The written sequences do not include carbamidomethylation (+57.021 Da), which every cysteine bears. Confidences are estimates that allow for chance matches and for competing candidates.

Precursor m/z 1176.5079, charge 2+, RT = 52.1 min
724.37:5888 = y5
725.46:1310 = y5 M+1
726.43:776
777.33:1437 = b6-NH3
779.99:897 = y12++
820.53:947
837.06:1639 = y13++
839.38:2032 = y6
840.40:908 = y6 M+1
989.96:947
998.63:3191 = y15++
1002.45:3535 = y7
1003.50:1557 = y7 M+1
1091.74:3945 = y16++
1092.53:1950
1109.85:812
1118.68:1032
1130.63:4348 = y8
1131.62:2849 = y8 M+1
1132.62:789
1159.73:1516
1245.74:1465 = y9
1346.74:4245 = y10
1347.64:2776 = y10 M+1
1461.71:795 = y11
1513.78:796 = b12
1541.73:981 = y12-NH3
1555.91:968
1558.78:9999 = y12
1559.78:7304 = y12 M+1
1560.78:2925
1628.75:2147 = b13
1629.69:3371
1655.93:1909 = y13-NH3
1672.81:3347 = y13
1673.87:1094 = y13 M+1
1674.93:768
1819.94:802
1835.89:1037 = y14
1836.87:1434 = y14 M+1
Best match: GLWCYNPDTDKYDCFIER (confident, 99%)
PTMs: only the fixed ones | Calculated mass: 2350.9987 Da | Mass error: +1.1 ppm | Explained intensity: 81% | Backbone bonds with an ion: 12 of 17 | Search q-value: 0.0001 | From protein: Uncharacterized protein (Tb06.4F7.230, Q586A6)

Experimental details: organism=Trypanosoma brucei brucei TREU927. The sample: strain: TREU927; material: affinity-purified mitoribosomal small subunit assembly intermediate. enzyme=trypsin. Run on LTQ Orbitrap Elite. MS2 resolution: low (0.5 m/z tolerance).